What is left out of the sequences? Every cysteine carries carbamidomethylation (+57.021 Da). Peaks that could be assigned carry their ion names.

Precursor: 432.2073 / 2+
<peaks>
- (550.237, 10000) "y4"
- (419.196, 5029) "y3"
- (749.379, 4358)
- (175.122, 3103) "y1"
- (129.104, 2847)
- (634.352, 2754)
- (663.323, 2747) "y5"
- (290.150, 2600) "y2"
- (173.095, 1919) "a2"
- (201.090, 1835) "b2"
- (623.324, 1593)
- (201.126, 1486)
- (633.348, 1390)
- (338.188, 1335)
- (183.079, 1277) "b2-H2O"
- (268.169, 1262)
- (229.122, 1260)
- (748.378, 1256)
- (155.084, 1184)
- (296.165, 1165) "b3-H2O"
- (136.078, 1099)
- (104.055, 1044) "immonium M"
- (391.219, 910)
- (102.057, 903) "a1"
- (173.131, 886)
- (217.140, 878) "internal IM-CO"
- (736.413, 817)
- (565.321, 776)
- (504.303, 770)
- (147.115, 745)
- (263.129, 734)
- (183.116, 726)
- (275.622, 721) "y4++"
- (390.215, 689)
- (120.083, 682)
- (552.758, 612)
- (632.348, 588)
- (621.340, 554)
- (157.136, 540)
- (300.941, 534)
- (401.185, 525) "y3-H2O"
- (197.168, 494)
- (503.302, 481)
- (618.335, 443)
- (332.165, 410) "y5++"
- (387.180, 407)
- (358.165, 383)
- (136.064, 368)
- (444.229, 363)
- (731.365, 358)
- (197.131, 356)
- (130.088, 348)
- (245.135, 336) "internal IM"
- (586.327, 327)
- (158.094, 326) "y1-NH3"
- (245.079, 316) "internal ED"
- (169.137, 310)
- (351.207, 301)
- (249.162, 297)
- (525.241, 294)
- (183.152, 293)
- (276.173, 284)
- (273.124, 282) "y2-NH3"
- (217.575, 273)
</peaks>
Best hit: EAIMEDR
Assignment confidence: 0.99
PTMs: none | Formula: C34H58N10O14S | Theoretical neutral mass: 862.3855 Da | Precursor mass error: +16.9 ppm | Explained intensity: 48% | Bonds covered: 5 of 6 | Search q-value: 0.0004 | Neutral mass: 862.400 Da

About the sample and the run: The sample: material: bacterial cells; medium: meat simulation medium; time: exponential growth phase. The proteins had been digested by trypsin. Precursors were fragmented using HCD; instrument: Q Exactive HF-X.